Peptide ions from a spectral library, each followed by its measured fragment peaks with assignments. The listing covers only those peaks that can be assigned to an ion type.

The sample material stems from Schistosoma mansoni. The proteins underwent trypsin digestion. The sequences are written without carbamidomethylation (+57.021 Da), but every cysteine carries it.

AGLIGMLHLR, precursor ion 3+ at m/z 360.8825
```
• '86.097' '100' <immonium L/I>
• '101.071' '4' <a2>
• '104.053' '5' <immonium M>
• '110.071' '9' <immonium H>
• '112.087' '1' <immonium R-NH3>
• '129.066' '5' <b2>
• '143.118' '11' <GL-CO internal>
• '158.092' '2' <y1-NH3>
• '161.074' '3' <GM-CO internal>
• '171.112' '5' <GL internal>
• '175.119' '18' <y1>
• '189.069' '2' <GM internal>
• '223.154' '2' <LH-CO internal>
• '242.149' '1' <b3>
• '251.149' '6' <LH internal>
• '288.203' '5' <y2>
• '408.234' '3' <y3-NH3>
• '425.261' '19' <y3>
• '439.212' '2' <GMLH internal>
• '521.319' '1' <y4-NH3>
• '538.345' '16' <y4>
• '669.383' '6' <y5>
• '709.381' '3' <y6-NH3>
• '726.406' '38' <y6>
• '839.490' '4' <y7>
```
Estimated confidence: very strong, 99%

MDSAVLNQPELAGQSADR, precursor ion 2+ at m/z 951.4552
```
• '159.076' '1' <SA internal>
• '175.119' '9' <y1>
• '243.109' '2' <NQ internal>
• '247.075' '3' <b2>
• '256.094' '3' <DSA-H2O internal>
• '258.145' '4' <SAV internal>
• '274.104' '4' <DSA internal>
• '290.146' '1' <y2>
• '316.096' '4' <b3-H2O>
• '334.106' '4' <b3>
• '356.193' '2' <LNQ internal>
• '373.172' '7' <DSAV internal>
• '387.133' '9' <b4-H2O>
• '405.144' '7' <b4>
• '448.216' '4' <y4>
• '476.220' '3' <a5>
• '504.213' '5' <b5>
• '599.288' '1' <b6-H2O>
• '633.295' '12' <y6>
• '704.334' '8' <y7>
• '817.416' '8' <y8>
• '842.378' '2' <b8-NH3>
• '859.399' '3' <b8>
• '946.460' '2' <y9>
• '1025.502' '1' <y10-H2O>
• '1026.490' '2' <y10-NH3>
• '1043.513' '100' <y10>
• '1153.564' '2' <y11-H2O>
• '1154.544' '9' <y11-NH3>
• '1171.573' '15' <y11>
• '1268.589' '6' <y12-NH3>
• '1285.613' '34' <y12>
• '1381.675' '2' <y13-NH3>
• '1398.701' '32' <y13>
• '1497.759' '3' <y14>
```
Estimated confidence: very strong, 99%